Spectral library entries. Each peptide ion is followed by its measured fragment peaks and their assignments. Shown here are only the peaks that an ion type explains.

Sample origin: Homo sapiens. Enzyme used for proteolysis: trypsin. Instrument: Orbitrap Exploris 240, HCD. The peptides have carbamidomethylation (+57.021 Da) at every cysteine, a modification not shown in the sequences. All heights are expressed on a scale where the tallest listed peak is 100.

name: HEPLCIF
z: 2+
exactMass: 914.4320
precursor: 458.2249
peak_mz: [102.055,110.071,120.081,133.043,166.086,239.118,249.098,267.109,279.171,346.151,371.175,449.253,477.248,609.283,637.277,750.366]
rel: [11,29,100,51,52,9,7,62,7,5,23,6,35,6,29,4]
label: ["immonium E","immonium H","immonium F","immonium C(cam)","y1","a2","b2-H2O","b2","y2","b3-H2O","int. PLC","a4","b4","a5","b5","b6"]
Estimated confidence: 90%

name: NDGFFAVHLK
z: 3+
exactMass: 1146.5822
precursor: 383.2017
peak_mz: [120.081,129.102,130.086,143.118,147.113,171.113,177.102,191.118,199.131,202.083,205.097,209.140,213.052,219.114,223.155,230.078,237.134,242.185,248.666,251.150,260.196,284.184,287.099,308.172,320.125,350.219,352.167,357.718,379.246,397.256,421.257,455.241,496.325,567.361,714.432]
rel: [100,7,5,7,8,1,16,9,7,4,2,1,2,4,6,7,7,1,2,14,9,14,2,11,1,3,1,12,2,20,4,4,15,21,10]
label: ["immonium F","y1-H2O","y1-NH3","int. AV-CO","y1","int. AV","int. GF-CO","int. FA-CO","y3 2+","a2","int. GF","int. VH-CO","b2-NH3","int. FA","int. HL-CO","b2","int. VH","y2-H2O","y4 2+","int. HL","y2","y5 2+","b3","int. AVH","int. DGF","int. VHL","int. GFF","y6 2+","y3-H2O","y3","int. AVHL","int. FAVH","y4","y5","y6"]
Estimated confidence: 99%

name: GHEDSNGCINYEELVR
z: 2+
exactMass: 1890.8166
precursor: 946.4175
peak_mz: [158.093,167.093,175.119,195.087,257.163,259.093,267.110,274.189,296.136,306.121,324.130,372.178,387.271,439.156,508.185,516.313,526.194,622.228,623.216,640.232,645.353,680.235,697.257,808.420,840.271,857.288,905.435,909.397,917.899,918.408,922.463,937.903,970.384,1035.552,1067.402,1084.424,1195.590,1252.598,1366.649,1435.683,1436.669,1453.670,1550.698,1551.685,1552.696,1568.701,1679.724,1697.754,1699.723]
rel: [2,28,21,100,2,1,3,5,3,6,27,2,10,15,2,11,5,4,2,6,9,2,5,10,2,5,3,3,4,6,22,10,3,11,2,3,8,23,15,2,4,20,2,4,5,25,7,32,14]
label: ["y1-NH3","a2","y1","b2","y2-NH3","int. EE","int. HE","y2","a3","b3-H2O","b3","int. EEL","y3","b4","b5-H2O","y4","b5","b6-H2O","b6-NH3","b6","y5","b7-NH3","b7","y6","b8-NH3","b8","y7-NH3","y15-NH3 2+","y15 2+","y15 2+ isotope","y7","precursor-NH3 2+","b9","y8","b10-NH3","b10","y9","y10","y11","y12-H2O","y12-NH3","y12","y13-H2O","y13-NH3","y13-NH3 isotope","y13","y14-H2O","y14","b15-H2O"]
Estimated confidence: 99%